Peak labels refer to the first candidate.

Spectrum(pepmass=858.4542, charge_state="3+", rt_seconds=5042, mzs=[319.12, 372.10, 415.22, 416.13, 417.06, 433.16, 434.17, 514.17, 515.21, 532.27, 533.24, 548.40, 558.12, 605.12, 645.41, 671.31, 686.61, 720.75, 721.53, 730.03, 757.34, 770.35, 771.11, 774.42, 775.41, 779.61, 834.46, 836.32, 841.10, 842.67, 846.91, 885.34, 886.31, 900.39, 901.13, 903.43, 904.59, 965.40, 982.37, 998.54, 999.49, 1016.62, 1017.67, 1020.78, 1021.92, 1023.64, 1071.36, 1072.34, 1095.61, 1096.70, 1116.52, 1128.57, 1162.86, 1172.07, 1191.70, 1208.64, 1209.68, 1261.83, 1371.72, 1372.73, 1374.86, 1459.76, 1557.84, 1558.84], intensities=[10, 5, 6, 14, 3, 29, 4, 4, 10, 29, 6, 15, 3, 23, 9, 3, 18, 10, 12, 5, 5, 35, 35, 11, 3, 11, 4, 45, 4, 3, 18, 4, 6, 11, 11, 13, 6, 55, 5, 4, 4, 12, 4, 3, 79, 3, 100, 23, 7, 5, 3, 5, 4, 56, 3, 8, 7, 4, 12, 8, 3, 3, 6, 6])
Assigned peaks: 319.12 is y3+; 415.22 is y4-H2O+; 416.13 is y4-NH3+; 417.06 is y4-NH3+ isotope; 433.16 is y4+; 434.17 is y4+ isotope; 515.21 is y5-NH3+; 532.27 is y5+; 533.24 is y5+ isotope; 548.40 is b7++; 605.12 is b8++; 645.41 is y6+; 686.61 is b9++; 720.75 is b10-H2O++; 730.03 is b10++; 757.34 is y7-NH3+; 770.35 is b11-H2O++; 774.42 is y7+; 775.41 is y7+ isotope; 779.61 is b11++; 836.32 is b12++ or b5-H2O+; 900.39 is b13++; 903.43 is y8+; 904.59 is y8+ isotope; 965.40 is b14++ or b6-NH3+; 982.37 is b6+; 998.54 is y9-H2O+; 999.49 is y9-NH3+; 1016.62 is y9+; 1017.67 is y9+ isotope; 1021.92 is b15++; 1071.36 is b16++; 1095.61 is b7+; 1096.70 is b7+ isotope; 1172.07 is b18++; 1208.64 is b8+; 1209.68 is b8+ isotope; 1371.72 is b9+; 1372.73 is b9+ isotope; 1557.84 is b11+; 1558.84 is b11+ isotope
Shortlist:
  (tmt)-YGFQEQLLYSVLEELVNSGR [99%]
Mods: a TMT 6/10/11-plex tag on the N-terminus; Matched intensity: 81%; Backbone bonds with an ion: 13 of 19; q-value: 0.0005; Protein: E3 UFM1-protein ligase 1 (UFL1, O94874); Protein positions: 210-229; Species: Homo sapiens; Neutral mass: 2572.341 Da; Stretches of unproven order: Y1-Q6, G19-R20

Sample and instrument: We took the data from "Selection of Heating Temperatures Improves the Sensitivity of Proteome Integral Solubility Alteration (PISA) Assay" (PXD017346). The origin of the sample is Homo sapiens. Experimental condition: material: cell line lysate. Protein cleavage by trypsin. Setup: Orbitrap Fusion, CID. Fragment tolerance: 0.5 m/z.